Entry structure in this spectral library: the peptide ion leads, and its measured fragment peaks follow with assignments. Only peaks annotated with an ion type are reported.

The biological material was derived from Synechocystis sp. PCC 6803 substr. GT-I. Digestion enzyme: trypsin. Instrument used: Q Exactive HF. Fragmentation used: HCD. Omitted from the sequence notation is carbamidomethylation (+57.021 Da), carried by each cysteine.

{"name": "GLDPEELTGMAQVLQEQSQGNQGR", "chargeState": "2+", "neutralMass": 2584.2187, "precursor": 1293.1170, "Mz": [227.103, 232.140, 286.140, 342.130, 356.145, 360.199, 469.229, 471.172, 474.242, 512.236, 531.264, 570.276, 623.268, 641.277, 659.322, 746.354, 754.362, 837.399, 855.411, 857.388, 874.413, 894.424, 912.435, 1003.455, 1025.458, 1043.470, 1096.493, 1113.499, 1114.501, 1131.515, 1141.542, 1150.551, 1227.573, 1242.567, 1244.598, 1284.613, 1323.627, 1326.633, 1341.637, 1343.666, 1471.725, 1525.738, 1542.762, 1582.782, 1673.805, 1712.824, 1713.804, 1730.826, 1814.842, 1831.874, 1944.958, 2074.002], "rel": [21, 22, 5, 6, 38, 12, 22, 9, 10, 6, 41, 12, 6, 25, 17, 42, 33, 10, 23, 6, 38, 6, 10, 54, 7, 21, 6, 6, 25, 73, 8, 23, 9, 12, 100, 8, 6, 6, 17, 57, 54, 6, 79, 5, 21, 5, 9, 81, 8, 75, 28, 9], "annotation": ["internal-PE", "y2", "b3", "internal-DPE", "internal-PEE", "y3", "internal-PEEL", "internal-DPEE", "y4", "b5", "y5", "internal-PEELT", "b6-H2O", "b6", "y6", "y7", "b7", "y15(2+)", "b8", "y8-NH3", "y8", "b9-H2O", "b9", "y9", "b10-H2O", "b10", "b11-H2O", "y10-H2O", "b11", "y10", "y21-H2O(2+)", "y21(2+)", "y11-NH3", "b12", "y11", "precursor-NH3(2+)", "b13-H2O", "y12-NH3", "b13", "y12", "y13", "y14-NH3", "y14", "b15", "y15", "y16-H2O", "y16-NH3", "y16", "y17-NH3", "y17", "y18", "y19"]}
Conf.: 0.99

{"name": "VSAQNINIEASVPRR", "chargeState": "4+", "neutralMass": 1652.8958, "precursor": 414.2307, "Mz": [131.082, 159.076, 159.113, 175.119, 187.108, 200.103, 200.140, 214.640, 215.139, 228.135, 240.134, 243.109, 243.134, 287.135, 343.209, 386.203, 398.725, 401.178, 407.730, 411.245, 428.273, 464.272, 482.236, 483.220, 500.246, 512.781, 521.294, 597.349, 613.330, 614.377, 634.858, 668.385, 685.407, 797.424, 814.454], "rel": [11, 4, 13, 25, 15, 8, 34, 4, 13, 14, 11, 8, 12, 4, 59, 11, 20, 4, 58, 16, 18, 61, 4, 13, 26, 33, 100, 8, 4, 6, 10, 10, 5, 11, 9], "annotation": ["internal-SA-CO", "internal-SA", "a2", "y1", "b2", "internal-AQ", "internal-NI-CO", "y3(2+)", "internal-IE-CO", "internal-NI", "b3-H2O", "internal-QN", "internal-IE", "internal-SAQ", "y6(2+)", "b4", "y7-H2O(2+)", "internal-SAQN", "y7(2+)", "y3-NH3", "y3", "y8(2+)", "b5-H2O", "b5-NH3", "b5", "y9-NH3(2+)", "y9(2+)", "y5-NH3", "b6", "y5", "y11(2+)", "y6-NH3", "y6", "y7-NH3", "y7"]}
Conf.: 0.99

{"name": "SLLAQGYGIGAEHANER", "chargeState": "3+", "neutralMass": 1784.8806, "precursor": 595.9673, "Mz": [136.076, 157.134, 173.129, 175.119, 185.129, 186.087, 193.097, 200.103, 201.124, 221.092, 257.125, 278.114, 313.187, 313.653, 314.207, 349.151, 370.208, 385.245, 406.171, 413.694, 418.205, 442.204, 489.242, 498.747, 527.257, 590.294, 608.789, 626.300, 628.297, 637.300, 692.324, 692.819, 701.329, 727.842, 728.339, 736.848, 755.343, 784.881, 793.390, 826.381, 866.380, 883.402, 996.486, 1053.507, 1216.574, 1273.593], "rel": [8, 11, 100, 7, 12, 5, 6, 13, 79, 4, 8, 9, 4, 4, 32, 5, 3, 6, 3, 3, 7, 21, 15, 7, 28, 3, 14, 21, 4, 42, 19, 46, 12, 3, 5, 34, 15, 3, 15, 12, 3, 73, 10, 33, 5, 18], "annotation": ["Y immonium", "internal-LA-CO", "a2", "y1", "internal-LA", "internal-QG", "internal-GY-CO", "internal-AQ", "b2", "internal-GY", "internal-AQG", "internal-GYG", "internal-LAQ", "y5(2+)", "b3", "internal-QGY", "internal-LAQG", "b4", "internal-QGYG", "y7(2+)", "y3", "y8(2+)", "y4", "y9(2+)", "y10(2+)", "precursor-NH3(3+)", "y11(2+)", "y5", "y12-H2O(2+)", "y12(2+)", "y13-H2O(2+)", "y13-NH3(2+)", "y13(2+)", "y14-H2O(2+)", "y14-NH3(2+)", "y14(2+)", "y6", "y15-NH3(2+)", "y15(2+)", "y7", "y8-NH3", "y8", "y9", "y10", "y11", "y12"]}
Conf.: 0.99

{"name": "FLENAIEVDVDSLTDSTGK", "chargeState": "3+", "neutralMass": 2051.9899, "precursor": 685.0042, "Mz": [147.113, 173.129, 183.113, 187.108, 201.124, 203.067, 204.134, 215.103, 215.139, 233.165, 243.134, 261.160, 297.119, 299.172, 305.182, 314.171, 315.130, 326.135, 330.130, 344.145, 357.176, 390.203, 392.214, 428.214, 457.231, 504.246, 507.241, 547.289, 558.256, 575.282, 590.278, 608.289, 660.372, 671.341, 688.367, 703.362, 721.373, 790.395, 800.383, 808.405, 817.409, 899.449, 905.421, 916.482, 923.432, 1004.490, 1022.500, 1031.504, 1119.518, 1137.528, 1236.596, 1365.641], "rel": [4, 8, 6, 25, 9, 4, 15, 36, 5, 26, 9, 13, 4, 8, 15, 4, 10, 14, 10, 10, 5, 7, 28, 16, 5, 8, 26, 8, 17, 42, 6, 90, 7, 13, 23, 4, 30, 8, 14, 52, 20, 6, 17, 8, 100, 5, 19, 16, 8, 26, 7, 4], "annotation": ["y1", "internal-SL-CO", "internal-SL-H2O", "y2-NH3", "internal-SL", "internal-DS", "y2", "internal-VD", "internal-LT", "a2", "internal-LE", "b2", "internal-ENA-H2O", "internal-NAI", "y3", "internal-AIE", "internal-ENA", "internal-EVD-H2O", "internal-DVD", "internal-EVD", "internal-LEN", "b3", "y4", "internal-LENA", "internal-IEVD", "b4", "y5", "a5", "b5-NH3", "b5", "y6-H2O", "y6", "a6", "b6-NH3", "b6", "y7-H2O", "y7", "y8-H2O", "b7-NH3", "y8", "b7", "b8-NH3", "y9-H2O", "b8", "y9", "y10-H2O", "y10", "b9", "y11-H2O", "y11", "y12", "y13"]}
Conf.: 0.99